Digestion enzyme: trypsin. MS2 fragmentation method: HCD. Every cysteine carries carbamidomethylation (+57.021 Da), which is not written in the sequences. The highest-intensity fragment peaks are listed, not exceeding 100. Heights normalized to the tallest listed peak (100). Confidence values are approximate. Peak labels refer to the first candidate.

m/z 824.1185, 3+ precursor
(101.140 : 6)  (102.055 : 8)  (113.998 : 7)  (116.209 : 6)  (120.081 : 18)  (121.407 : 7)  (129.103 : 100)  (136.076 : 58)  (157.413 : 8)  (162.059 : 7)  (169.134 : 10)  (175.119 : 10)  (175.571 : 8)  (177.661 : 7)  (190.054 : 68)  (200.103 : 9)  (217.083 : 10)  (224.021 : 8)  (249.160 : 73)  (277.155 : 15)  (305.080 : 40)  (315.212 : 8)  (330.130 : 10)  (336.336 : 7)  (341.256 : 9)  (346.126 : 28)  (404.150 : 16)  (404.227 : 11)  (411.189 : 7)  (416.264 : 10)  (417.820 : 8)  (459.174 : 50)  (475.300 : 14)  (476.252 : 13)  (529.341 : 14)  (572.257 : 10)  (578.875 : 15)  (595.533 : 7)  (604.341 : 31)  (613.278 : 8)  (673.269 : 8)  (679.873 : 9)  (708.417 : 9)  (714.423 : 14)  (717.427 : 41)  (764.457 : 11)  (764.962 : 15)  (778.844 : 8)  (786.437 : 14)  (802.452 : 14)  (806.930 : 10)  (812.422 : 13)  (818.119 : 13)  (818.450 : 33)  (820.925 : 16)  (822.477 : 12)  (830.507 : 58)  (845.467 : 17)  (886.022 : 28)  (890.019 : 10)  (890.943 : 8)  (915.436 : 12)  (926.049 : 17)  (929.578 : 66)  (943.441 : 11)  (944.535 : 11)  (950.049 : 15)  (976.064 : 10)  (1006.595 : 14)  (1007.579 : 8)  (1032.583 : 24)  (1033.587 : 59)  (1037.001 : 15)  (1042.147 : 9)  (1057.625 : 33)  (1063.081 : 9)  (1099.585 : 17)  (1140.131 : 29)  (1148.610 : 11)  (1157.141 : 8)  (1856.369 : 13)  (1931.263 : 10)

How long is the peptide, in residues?
Residue count: 21.

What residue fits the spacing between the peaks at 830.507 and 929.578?
Spacing 99.071 -> valine (V), residue mass 99.068.

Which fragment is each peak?
m/z 102.06: Imm-E
m/z 175.12: y1
m/z 330.13: b3
m/z 341.26: int KVL
m/z 346.13: int SEE
m/z 459.17: b4
m/z 475.30: y4
m/z 529.34: y9(2+)
m/z 572.26: b5
m/z 578.88: y10(2+)
m/z 604.34: y5
m/z 717.43: y6
m/z 764.46: y13(2+)
m/z 764.96: y13(2+) M+1
m/z 786.44: y20(3+)
m/z 818.12: precursor-H2O(3+)
m/z 818.45: precursor-NH3(3+)
m/z 820.93: b14(2+)
m/z 830.51: y7
m/z 886.02: y15(2+)
m/z 929.58: y8
m/z 943.44: b8
m/z 950.05: y16(2+)
m/z 1006.60: y17(2+)
m/z 1148.61: b20(2+)

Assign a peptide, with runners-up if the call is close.
(ac)-ASEELQKDLEEVKVLLEKATR
Certainty: 99%